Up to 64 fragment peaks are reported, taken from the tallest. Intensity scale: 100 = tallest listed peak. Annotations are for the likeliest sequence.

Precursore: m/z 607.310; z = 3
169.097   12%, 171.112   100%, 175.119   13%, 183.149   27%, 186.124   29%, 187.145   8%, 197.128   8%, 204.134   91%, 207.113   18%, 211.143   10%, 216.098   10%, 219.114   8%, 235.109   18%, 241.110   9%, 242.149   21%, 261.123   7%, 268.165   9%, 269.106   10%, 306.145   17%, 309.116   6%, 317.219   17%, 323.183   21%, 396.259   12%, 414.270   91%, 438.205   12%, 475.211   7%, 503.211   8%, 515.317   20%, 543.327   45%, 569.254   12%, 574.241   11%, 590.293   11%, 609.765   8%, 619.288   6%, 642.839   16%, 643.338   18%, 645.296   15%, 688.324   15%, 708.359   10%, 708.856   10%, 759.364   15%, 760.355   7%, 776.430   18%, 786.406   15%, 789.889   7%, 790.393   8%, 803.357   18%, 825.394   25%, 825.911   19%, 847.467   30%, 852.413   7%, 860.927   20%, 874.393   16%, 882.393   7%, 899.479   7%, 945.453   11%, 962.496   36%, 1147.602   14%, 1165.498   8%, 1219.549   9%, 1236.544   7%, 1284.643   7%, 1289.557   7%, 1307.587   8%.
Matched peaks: 171.112 is b2 | 183.149 is PI-CO internal | 186.124 is y2-H2O | 204.134 is y2 | 207.113 is AY-CO internal | 211.143 is PI internal | 216.098 is NT internal | 219.114 is AF internal | 235.109 is AY internal | 241.110 is MH-CO internal | 242.149 is b3 | 268.165 is PIG internal | 269.106 is MH internal | 306.145 is AAY internal | 317.219 is y3 | 396.259 is y4-H2O | 414.270 is y4 | 515.317 is y5 | 642.839 is y11^2+ | 643.338 is y11^2+ isotope | 708.359 is y12^2+ | 708.856 is y12^2+ isotope | 776.430 is y7 | 789.889 is y13^2+ | 790.393 is y13^2+ isotope | 847.467 is y8 | 852.413 is y15-NH3^2+ | 860.927 is y15^2+ | 1147.602 is y10
Top candidate: VAAYMHK[+58.0055]NAFNTPIGK - leaning

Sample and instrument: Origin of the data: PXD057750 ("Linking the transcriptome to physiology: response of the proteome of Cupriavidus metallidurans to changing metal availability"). The biological material was derived from Cupriavidus metallidurans CH34. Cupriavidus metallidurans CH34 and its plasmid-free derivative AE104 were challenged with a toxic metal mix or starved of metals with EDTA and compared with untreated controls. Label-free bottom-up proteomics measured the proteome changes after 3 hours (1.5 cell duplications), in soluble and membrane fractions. Experimental condition: medium: Tris-buffered mineral salt medium with sodium gluconate. The peptides come from proteins digested with trypsin. Spectra were acquired by HCD fragmentation; the instrument was Orbitrap Exploris 480.